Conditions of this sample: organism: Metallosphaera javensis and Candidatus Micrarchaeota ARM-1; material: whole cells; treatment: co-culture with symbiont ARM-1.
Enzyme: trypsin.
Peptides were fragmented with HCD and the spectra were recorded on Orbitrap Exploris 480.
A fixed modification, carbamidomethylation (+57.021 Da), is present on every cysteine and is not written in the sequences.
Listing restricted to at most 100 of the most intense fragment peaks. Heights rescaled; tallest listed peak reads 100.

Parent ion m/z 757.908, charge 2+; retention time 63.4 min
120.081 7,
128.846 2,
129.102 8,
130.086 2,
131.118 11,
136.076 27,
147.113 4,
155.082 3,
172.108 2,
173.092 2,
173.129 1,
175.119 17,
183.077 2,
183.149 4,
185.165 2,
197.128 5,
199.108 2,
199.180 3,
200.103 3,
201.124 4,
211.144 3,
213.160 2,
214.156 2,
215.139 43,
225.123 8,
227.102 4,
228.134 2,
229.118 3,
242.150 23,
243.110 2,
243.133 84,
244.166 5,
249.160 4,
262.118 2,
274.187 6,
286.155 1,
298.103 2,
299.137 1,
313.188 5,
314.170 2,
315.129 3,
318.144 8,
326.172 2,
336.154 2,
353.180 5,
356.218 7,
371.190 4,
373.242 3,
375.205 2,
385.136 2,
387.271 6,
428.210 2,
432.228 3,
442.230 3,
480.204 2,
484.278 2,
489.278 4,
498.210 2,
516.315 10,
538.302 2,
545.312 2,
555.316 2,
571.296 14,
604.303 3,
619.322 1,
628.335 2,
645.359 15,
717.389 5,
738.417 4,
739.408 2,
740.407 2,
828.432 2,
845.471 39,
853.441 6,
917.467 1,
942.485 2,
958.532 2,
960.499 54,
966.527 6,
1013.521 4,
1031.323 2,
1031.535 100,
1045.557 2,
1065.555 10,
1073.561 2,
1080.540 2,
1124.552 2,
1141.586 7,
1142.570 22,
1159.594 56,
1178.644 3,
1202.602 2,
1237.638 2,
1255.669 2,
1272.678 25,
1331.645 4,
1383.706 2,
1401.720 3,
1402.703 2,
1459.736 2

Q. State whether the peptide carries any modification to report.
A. No modifications to list.

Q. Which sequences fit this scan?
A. IEIQADSLEEIVR
Match confidence: confident

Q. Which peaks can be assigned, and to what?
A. 1031.535 = y9; 243.133 = b2; 1159.594 = y10; 960.499 = y8; 215.139 = a2; 845.471 = y7; 1272.678 = y11; 242.150 = internal IQ; 1142.570 = y10-17; 175.119 = y1; 645.359 = y5; 571.296 = y10-18^2; 516.315 = y4; 225.123 = b2-18; 356.218 = b3; 1141.586 = y10-18; 274.187 = y2; 387.271 = y3; 353.180 = internal EIQ-18; 313.188 = internal IQA; 371.190 = internal EIQ; 1013.521 = y9-18; 201.124 = internal SL; 1401.720 = y12; 200.103 = internal QA; 442.230 = internal EIQA; 315.129 = internal QAD; 484.278 = b4; 1383.706 = y12-18; 172.108 = internal QA-28; 942.485 = y8-18; 555.316 = b5; 185.165 = internal IV-28; 213.160 = internal IV; 628.335 = y5-17; 214.156 = internal IQ-28; 428.210 = internal IQAD; 173.129 = internal SL-28